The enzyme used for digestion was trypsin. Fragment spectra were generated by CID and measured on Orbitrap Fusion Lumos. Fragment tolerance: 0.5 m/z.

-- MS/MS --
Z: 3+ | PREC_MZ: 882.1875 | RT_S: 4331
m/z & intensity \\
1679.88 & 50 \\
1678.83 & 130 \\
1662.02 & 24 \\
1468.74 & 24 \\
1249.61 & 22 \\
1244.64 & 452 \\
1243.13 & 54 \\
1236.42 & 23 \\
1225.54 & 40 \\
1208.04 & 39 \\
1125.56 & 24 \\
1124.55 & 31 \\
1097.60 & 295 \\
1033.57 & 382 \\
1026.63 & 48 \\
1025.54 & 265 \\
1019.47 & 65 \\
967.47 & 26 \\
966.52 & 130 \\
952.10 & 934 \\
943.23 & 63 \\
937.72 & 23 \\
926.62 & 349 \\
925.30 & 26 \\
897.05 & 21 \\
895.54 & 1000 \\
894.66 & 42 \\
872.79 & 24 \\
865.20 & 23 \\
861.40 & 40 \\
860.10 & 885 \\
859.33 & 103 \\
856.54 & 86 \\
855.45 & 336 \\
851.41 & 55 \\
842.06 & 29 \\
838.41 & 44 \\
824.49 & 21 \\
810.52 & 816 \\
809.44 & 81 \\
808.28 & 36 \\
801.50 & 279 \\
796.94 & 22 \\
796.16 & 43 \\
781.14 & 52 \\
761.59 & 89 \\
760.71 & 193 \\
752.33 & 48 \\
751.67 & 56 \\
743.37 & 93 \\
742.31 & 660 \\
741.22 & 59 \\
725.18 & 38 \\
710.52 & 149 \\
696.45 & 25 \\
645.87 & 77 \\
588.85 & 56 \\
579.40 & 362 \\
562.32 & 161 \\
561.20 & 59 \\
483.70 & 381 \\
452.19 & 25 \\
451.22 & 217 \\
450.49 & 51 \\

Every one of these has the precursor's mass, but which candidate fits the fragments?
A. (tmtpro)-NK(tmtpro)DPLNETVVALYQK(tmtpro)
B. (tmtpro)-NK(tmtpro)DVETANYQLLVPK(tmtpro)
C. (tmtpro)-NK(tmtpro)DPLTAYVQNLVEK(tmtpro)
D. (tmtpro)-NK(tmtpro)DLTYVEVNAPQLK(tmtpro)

A, namely (tmtpro)-NK(tmtpro)DPLNETVVALYQK(tmtpro). Matched b and y ions per candidate: 24 for A, 10 for B, 11 for C and 8 for D.

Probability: 0.99
Peak assignments:
| m/z | ion |
|---|---|
| 451.22 | y1 |
| 579.40 | y2 |
| 742.31 | y3 |
| 855.45 | y4 |
| 926.62 | y5 |
| 1025.54 | y6 |
| 1124.55 | y7 |
| 1225.54 | y8 |
| 1468.74 | y10 |
| 1678.83 | y12 |
| 966.52 | b3 |
| 483.70 | b3++ |
| 588.85 | b5++ |
| 645.87 | b6++ |
| 710.52 | b7++ |
| 760.71 | b8++ |
| 810.52 | b9++ |
| 860.10 | b10++ |
| 895.54 | b11++ |
| 952.10 | b12++ |
| 1033.57 | b13++ |
| 1097.60 | b14++ |
| 561.20 | y2-H2O |
| 562.32 | y2-NH3 |
| 838.41 | y4-NH3 |
| 801.50 | b9-H2O++ |
| 452.19 | y1 isotope |
| 743.37 | y3 isotope |
| 856.54 | y4 isotope |
| 967.47 | b3 isotope |
| 1026.63 | y6 isotope |
| 1125.56 | y7 isotope |
| 1679.88 | y12 isotope |